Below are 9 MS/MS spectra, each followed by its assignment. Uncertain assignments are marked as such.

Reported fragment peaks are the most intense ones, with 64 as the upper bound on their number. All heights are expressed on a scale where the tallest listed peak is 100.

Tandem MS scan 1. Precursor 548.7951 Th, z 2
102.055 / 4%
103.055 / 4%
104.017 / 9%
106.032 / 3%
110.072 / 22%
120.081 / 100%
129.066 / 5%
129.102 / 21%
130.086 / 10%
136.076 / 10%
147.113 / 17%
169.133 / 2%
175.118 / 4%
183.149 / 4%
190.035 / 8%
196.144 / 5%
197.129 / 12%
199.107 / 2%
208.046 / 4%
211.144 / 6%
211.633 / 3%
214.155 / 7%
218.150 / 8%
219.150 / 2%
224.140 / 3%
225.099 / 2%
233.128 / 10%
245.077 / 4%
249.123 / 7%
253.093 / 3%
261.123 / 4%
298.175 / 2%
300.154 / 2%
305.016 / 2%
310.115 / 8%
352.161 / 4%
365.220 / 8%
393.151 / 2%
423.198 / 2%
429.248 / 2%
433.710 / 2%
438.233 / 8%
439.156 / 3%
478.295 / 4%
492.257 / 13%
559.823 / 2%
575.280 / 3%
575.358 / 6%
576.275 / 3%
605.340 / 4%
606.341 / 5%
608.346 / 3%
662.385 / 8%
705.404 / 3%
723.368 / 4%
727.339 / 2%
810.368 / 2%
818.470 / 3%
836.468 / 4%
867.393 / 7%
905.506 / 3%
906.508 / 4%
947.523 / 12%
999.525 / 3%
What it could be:
* M[+15.9949]LSRIDFAK	45%
* something else	55%
Precursor neutral mass: 1095.576 Da
Assigned peaks: 120.08 is imm. F, 129.10 is y1-H2O, 130.09 is y1-NH3, 147.11 is y1, 197.13 is b2-CH4SO, 218.15 is y2, 219.15 is y2 iso1, 233.13 is a2, 261.12 is b2, 365.22 is y3, 836.47 is y7

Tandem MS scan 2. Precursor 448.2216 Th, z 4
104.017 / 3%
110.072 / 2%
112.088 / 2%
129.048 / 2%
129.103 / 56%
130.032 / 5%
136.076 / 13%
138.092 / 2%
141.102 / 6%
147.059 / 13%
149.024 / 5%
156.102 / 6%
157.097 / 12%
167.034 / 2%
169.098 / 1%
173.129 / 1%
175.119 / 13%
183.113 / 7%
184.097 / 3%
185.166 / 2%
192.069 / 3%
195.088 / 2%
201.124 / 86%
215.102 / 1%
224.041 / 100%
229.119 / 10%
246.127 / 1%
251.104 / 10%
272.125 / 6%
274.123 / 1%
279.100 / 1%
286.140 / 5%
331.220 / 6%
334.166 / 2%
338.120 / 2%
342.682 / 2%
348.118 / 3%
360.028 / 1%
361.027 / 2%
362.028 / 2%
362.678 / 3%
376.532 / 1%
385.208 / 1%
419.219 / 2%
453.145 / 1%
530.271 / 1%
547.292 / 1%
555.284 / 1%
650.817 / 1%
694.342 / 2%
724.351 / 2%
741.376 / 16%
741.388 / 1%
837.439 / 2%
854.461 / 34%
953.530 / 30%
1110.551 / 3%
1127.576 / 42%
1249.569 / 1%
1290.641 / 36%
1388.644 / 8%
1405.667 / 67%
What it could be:
* DLGVDYC[+71.0371]VIGHSERR	90%
Protein match: Triosephosphate isomerase (tpiA, P27876)
Protein's organism: Bacillus subtilis
Precursor neutral mass: 1788.857 Da
Assigned peaks: 110.07 is imm. H, 112.09 is imm. R-NH3, 129.10 is internal GV-CO, 136.08 is imm. Y, 157.10 is internal GV, 175.12 is y1, 195.09 is internal GH, 201.12 is a2, 215.10 is internal VD, 229.12 is b2, 246.13 is internal C[+71.0371]V-CO, 251.10 is internal DY-CO, 272.13 is internal GVD, 274.12 is internal C[+71.0371]V, 279.10 is internal DY, 286.14 is b3, 331.22 is y2, 334.17 is y5-NH3(2+), 338.12 is internal YC[+71.0371], 342.68 is y5(2+), 362.68 is y6-NH3(2+), 376.53 is y9(3+), 385.21 is b4, 419.22 is y7-NH3(2+), 453.15 is internal DYC[+71.0371], 530.27 is y4-NH3, 547.29 is y4, 555.28 is y9-H2O(2+), 724.35 is y6-NH3, 741.38 is y6, 837.44 is y7-NH3, 854.46 is y7, 953.53 is y8, 1110.55 is y9-NH3, 1127.58 is y9, 1290.64 is y10, 1388.64 is y11-NH3, 1405.67 is y11

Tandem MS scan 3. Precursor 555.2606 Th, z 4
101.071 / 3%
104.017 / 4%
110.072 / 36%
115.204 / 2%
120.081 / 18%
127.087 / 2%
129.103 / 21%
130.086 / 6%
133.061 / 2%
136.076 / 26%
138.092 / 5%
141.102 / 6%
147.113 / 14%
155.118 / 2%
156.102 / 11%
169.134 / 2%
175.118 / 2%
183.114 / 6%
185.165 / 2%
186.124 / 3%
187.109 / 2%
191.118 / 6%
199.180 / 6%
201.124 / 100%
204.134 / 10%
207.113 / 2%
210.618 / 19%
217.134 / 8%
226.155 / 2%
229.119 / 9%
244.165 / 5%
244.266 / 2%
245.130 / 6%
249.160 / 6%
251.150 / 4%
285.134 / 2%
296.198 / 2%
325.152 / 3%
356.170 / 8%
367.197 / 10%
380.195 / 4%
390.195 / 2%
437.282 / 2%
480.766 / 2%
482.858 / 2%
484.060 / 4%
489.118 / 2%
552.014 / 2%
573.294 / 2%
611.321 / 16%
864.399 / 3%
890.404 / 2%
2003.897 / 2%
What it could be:
* DIAFHSM[+15.9949]C[+71.0371]EHHLVPFYGK	90%
Protein match: GTP cyclohydrolase 1 (folE, P19465)
Protein's organism: Bacillus subtilis
Precursor neutral mass: 2217.013 Da
Assigned peaks: 110.07 is imm. H, 120.08 is imm. F, 129.10 is y1-H2O, 130.09 is y1-NH3, 136.08 is imm. Y, 147.11 is y1, 186.12 is y2-H2O, 187.11 is y2-NH3, 201.12 is a2, 204.13 is y2, 217.13 is internal PF-CO, 229.12 is b2, 245.13 is internal PF, 251.15 is internal HL, 285.13 is internal FH, 356.17 is internal AFH, 367.20 is y3, 480.77 is y8(2+), 611.32 is y5

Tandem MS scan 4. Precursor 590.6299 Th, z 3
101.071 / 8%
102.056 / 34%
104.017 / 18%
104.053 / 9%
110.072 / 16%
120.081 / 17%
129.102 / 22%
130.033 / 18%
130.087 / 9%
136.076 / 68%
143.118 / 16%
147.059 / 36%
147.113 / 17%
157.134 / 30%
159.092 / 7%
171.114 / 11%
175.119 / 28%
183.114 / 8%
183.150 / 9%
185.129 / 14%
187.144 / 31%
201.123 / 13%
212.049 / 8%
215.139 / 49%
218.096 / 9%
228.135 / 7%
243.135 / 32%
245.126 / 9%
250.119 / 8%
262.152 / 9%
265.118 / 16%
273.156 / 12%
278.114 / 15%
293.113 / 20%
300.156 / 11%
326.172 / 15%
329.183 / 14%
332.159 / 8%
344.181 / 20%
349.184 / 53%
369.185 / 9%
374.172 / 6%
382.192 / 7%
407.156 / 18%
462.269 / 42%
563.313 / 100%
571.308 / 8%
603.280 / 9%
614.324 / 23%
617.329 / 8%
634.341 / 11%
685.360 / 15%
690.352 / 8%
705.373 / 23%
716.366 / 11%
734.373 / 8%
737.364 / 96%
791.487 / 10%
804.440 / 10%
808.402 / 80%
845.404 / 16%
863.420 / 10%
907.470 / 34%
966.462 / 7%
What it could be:
* LETINYEVAC[+71.0371]TISSR	90%
Protein match: Alanine racemase 1 (alr1, P10725)
Protein's organism: Bacillus subtilis
Precursor neutral mass: 1768.868 Da
Assigned peaks: 102.06 is imm. E, 136.08 is imm. Y, 143.12 is internal VA-CO, 171.11 is internal VA, 175.12 is y1, 183.11 is internal IS-H2O, 201.12 is internal IS, 215.14 is a2, 228.14 is internal IN, 243.14 is b2, 245.13 is y2-NH3, 250.12 is internal NY-CO, 262.15 is y2, 265.12 is internal YE-CO, 273.16 is y5-H2O(2+), 278.11 is internal NY, 293.11 is internal YE, 300.16 is internal EVA, 326.17 is b3-H2O, 329.18 is internal TIN, 332.16 is y3-NH3, 344.18 is b3, 349.18 is y3, 369.19 is y6(2+), 407.16 is internal NYE, 462.27 is y4, 563.31 is y5, 571.31 is b5, 716.37 is b6-H2O, 734.37 is b6, 737.36 is y6, 808.40 is y7, 845.40 is b7-H2O, 863.42 is b7, 907.47 is y8

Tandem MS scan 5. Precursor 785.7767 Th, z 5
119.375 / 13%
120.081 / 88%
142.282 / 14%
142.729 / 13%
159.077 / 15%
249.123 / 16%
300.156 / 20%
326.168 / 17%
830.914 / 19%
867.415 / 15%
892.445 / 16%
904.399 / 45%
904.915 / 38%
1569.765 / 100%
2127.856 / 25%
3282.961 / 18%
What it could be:
* GAQTASHM[+15.9949]IKPDLFFALDASPANDMSGDKNEFGQLGK	55%
* something else	45%
Precursor neutral mass: 3923.847 Da
Assigned peaks: 120.08 is imm. F, 300.16 is internal ALD, 830.91 is b15(2+), 892.45 is y8

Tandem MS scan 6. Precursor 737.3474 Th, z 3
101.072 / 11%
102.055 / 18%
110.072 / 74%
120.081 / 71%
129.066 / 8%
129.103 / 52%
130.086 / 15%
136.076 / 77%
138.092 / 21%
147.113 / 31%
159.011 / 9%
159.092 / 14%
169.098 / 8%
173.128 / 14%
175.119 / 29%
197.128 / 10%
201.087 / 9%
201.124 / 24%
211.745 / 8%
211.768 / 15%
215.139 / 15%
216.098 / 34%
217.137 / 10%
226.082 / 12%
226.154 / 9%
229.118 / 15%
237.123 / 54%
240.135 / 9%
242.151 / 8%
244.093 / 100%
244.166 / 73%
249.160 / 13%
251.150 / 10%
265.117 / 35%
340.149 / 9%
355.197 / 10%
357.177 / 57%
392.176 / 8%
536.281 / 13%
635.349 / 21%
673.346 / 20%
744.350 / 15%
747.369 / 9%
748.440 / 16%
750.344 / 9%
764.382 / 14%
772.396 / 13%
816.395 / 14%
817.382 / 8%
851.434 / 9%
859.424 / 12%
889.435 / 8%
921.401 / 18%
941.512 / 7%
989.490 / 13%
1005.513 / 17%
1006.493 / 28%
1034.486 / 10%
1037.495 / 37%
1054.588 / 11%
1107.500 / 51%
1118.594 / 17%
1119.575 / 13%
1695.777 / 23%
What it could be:
* TYLHWM[+15.9949]ENIRDWC[+71.0371]ISR	90%
Protein match: Valine--tRNA ligase (valS, Q05873)
Protein's organism: Bacillus subtilis
Precursor neutral mass: 2209.020 Da
Assigned peaks: 102.06 is imm. E, 110.07 is imm. H, 136.08 is imm. Y, 159.09 is imm. W, 175.12 is y1, 237.12 is a2, 265.12 is b2, 357.18 is internal ENI, 1006.49 is y7, 1119.58 is y8, 1695.78 is y12

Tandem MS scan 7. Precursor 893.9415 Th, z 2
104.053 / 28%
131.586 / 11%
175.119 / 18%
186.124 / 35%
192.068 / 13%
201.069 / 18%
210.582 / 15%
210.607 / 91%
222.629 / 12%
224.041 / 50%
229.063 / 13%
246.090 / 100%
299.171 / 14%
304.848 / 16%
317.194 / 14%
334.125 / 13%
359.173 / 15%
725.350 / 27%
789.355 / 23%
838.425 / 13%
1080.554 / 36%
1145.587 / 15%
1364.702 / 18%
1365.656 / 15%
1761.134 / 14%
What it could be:
* MNIGQVLELHM[+15.9949]GMAAR	65%
* MNIGQVLELHMGM[+15.9949]AAR	25%
The site of the modification is ambiguous.
Protein match: DNA-directed RNA polymerase subunit beta (rpoB, P37870)
Protein's organism: Bacillus subtilis
Precursor neutral mass: 1785.868 Da
Assigned peaks, taking the likeliest candidate: 104.05 is imm. M, 175.12 is y1, 229.06 is b2-NH3, 246.09 is b2, 299.17 is internal IGQ, 317.19 is y3, 359.17 is b3, 725.35 is y7-CH4SO, 789.36 is y7, 1364.70 is y13-CH4SO

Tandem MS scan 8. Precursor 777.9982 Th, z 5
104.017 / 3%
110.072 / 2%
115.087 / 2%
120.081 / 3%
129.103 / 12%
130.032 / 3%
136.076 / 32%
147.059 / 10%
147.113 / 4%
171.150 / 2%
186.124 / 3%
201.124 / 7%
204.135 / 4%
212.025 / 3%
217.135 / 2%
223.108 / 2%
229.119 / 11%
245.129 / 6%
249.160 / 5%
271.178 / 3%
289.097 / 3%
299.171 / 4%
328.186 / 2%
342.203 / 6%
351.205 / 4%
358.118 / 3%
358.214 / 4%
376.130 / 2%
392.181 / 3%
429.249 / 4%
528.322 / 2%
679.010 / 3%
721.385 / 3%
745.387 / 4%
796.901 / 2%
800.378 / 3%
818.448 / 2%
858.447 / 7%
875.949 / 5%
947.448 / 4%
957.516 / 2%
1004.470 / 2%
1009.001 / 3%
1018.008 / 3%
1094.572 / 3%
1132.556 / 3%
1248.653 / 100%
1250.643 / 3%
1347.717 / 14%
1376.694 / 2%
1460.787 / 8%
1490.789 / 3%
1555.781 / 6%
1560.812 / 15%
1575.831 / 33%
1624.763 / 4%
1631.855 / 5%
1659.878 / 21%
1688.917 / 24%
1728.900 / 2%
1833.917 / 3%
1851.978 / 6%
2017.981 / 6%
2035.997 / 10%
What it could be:
* AAGVKEEDFGKPFIAVC[+71.0371]NSYIDIVPGHVHLQEFGK	90%
Protein match: Dihydroxy-acid dehydratase (ilvD, P51785)
Protein's organism: Bacillus subtilis
Precursor neutral mass: 3884.955 Da
Assigned peaks: 110.07 is imm. H, 115.09 is a2, 120.08 is imm. F, 129.10 is y1-H2O, 136.08 is imm. Y, 147.11 is y1, 186.12 is y2-H2O, 201.12 is internal ID-CO, 204.14 is y2, 217.14 is internal PF-CO, 229.12 is internal ID, 245.13 is internal PF, 271.18 is a4, 289.10 is internal C[+71.0371]N, 299.17 is b4, 328.19 is internal DIV, 342.20 is internal IDI, 351.21 is y3, 358.12 is internal C[+71.0371]NS-H2O, 358.21 is internal PFI, 376.13 is internal C[+71.0371]NS, 392.18 is b8-NH3(2+), 429.25 is internal PFIA, 528.32 is internal PFIAV, 679.01 is b19(3+), 721.39 is y6, 745.39 is b14(2+), 800.38 is b8, 858.45 is y7, 947.45 is b9, 957.52 is y8, 1004.47 is b10, 1009.00 is b19-H2O(2+), 1018.01 is b19(2+), 1094.57 is y9, 1132.56 is b11, 1248.65 is y11, 1347.72 is y12, 1376.69 is b13, 1460.79 is y13, 1560.81 is b15, 1575.83 is y14, 1659.88 is b16, 1688.92 is y15, 1833.92 is b17, 1851.98 is y16, 2017.98 is b19-NH3, 2036.00 is y18-NH3

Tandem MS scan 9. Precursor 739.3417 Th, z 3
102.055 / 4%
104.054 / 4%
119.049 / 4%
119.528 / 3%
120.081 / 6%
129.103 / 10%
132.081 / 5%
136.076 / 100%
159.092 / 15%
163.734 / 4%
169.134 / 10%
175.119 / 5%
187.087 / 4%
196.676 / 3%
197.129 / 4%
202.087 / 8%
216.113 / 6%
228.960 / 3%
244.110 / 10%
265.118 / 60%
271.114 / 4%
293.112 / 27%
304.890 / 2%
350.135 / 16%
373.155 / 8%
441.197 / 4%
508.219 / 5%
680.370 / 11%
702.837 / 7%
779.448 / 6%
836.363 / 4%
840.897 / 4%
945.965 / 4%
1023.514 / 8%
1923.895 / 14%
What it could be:
* YEGWEFLGAVLDDDRTC[+71.0371]R	90%
Protein match: Succinate dehydrogenase flavoprotein subunit (sdhA, P08065)
Protein's organism: Bacillus subtilis
Precursor neutral mass: 2215.003 Da
Assigned peaks: 102.06 is imm. E, 120.08 is imm. F, 136.08 is imm. Y, 159.09 is imm. W, 175.12 is y1, 265.12 is a2, 293.11 is b2, 350.14 is b3, 702.84 is y12(2+), 836.36 is y6, 840.90 is y14(2+), 1923.90 is y16

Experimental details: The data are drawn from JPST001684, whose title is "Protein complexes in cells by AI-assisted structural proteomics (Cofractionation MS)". Sample origin: Bacillus subtilis subsp. subtilis str. 168. Protease used: trypsin. The data come from Q Exactive.